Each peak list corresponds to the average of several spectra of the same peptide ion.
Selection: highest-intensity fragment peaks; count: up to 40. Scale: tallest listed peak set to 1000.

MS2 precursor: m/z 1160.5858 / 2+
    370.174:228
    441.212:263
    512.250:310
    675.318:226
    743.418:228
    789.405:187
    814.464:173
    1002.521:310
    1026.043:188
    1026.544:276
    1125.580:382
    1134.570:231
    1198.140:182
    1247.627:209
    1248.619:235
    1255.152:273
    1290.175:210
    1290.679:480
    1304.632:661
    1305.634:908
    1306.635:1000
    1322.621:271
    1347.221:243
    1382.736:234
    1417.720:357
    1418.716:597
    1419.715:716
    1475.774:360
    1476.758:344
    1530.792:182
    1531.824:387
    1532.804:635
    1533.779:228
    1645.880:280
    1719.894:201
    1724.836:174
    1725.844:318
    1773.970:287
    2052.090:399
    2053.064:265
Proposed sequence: TMAMIQLLLGN[Deamidated]MGMAGGGVNALR, 0.90
Modified residues: deamidation on N11; Matched intensity: 39%; Cleavages seen: 7 of 22; Order not shown by the fragments: T1-L7, N11-M12, G13-M14, G16-R23
Peak labels: 743.42 -> y8+, 814.46 -> y9+, 1002.52 -> y11+, 1248.62 -> y13+, 1305.63 -> y14+, 1418.72 -> y15+, 1531.82 -> y16+, 789.41 -> b7+, 1306.64 -> y14+ isotope, 1419.72 -> y15+ isotope, 1532.80 -> y16+ isotope

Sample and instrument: The sample analysed here came from Escherichia coli. Fragmented by HCD.